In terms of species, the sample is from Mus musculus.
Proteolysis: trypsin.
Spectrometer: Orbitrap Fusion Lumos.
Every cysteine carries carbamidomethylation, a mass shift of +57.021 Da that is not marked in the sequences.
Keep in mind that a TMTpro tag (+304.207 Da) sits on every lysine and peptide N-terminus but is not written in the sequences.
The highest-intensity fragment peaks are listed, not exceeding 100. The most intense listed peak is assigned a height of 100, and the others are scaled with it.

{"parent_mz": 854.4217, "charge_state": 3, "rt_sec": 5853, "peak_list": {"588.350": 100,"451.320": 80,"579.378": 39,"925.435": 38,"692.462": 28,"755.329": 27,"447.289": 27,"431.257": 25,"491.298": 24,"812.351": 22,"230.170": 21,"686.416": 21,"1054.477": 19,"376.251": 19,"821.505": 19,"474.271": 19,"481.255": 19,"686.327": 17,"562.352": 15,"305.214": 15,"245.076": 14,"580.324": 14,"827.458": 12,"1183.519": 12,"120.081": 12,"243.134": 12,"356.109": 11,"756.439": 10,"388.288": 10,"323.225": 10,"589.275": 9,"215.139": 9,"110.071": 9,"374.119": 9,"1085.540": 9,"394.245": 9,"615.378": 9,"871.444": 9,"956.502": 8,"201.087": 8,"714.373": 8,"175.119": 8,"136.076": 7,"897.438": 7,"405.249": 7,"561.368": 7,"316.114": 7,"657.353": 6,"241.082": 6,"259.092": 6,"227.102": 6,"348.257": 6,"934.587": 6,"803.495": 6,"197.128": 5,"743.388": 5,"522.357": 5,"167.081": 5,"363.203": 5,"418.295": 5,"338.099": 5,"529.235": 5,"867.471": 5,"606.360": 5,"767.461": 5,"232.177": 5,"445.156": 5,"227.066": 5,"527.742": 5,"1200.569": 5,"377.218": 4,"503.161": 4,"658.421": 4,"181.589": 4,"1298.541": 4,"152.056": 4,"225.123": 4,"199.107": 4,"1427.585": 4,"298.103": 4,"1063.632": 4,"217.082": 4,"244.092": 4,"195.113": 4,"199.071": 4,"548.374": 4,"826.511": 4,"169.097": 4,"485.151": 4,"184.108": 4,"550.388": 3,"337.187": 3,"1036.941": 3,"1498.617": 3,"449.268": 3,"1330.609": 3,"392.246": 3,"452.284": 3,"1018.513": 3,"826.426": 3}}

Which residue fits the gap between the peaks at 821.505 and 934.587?
A gap of 113.082 fits leucine or isoleucine (L/I), residue mass 113.084.

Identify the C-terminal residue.
Lysine, symbol K.

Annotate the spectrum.
y1 (451.320) | y2 (579.378) | y3 (692.462) | y4 (821.505) | y5 (934.587) | y6 (1063.632) | b2 (529.235) | b4 (755.329) | b5 (812.351) | b6 (925.435) | b7 (1054.477) | b8 (1183.519) | b9 (1298.541) | b10 (1427.585) | b11 (1498.617) | y2-H2O (561.368) | y2-NH3 (562.352) | y4-H2O (803.495) | b2-H3PO4 (431.257) | b4-H3PO4 (657.353) | b5-H3PO4 (714.373) | b6-H3PO4 (827.458) | b7-H3PO4 (956.502) | b8-H3PO4 (1085.540) | b9-H3PO4 (1200.569) | a6 (897.438) | int DEA-H2O (298.103) | int DEA (316.114) | int EED-H2O (356.109) | int EED (374.119) | int EDEA (445.156) | int EEDE (503.161) | cleaved tag (305.214)

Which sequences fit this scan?
* GS[Phospho]PEGLEEDEAELELQK	confident, 99%

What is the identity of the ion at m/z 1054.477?
The peak at m/z 1054.477 is assigned to b7, which represents the first 7 residues (GSPEGLE), charge 1+.

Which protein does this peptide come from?
U4/U6.U5 tri-snRNP-associated protein 1 (Sart1, Q9Z315), residues 491 to 507.

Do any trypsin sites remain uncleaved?
No, none.

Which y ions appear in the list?
y1, y2, y3, y4, y5 and y6.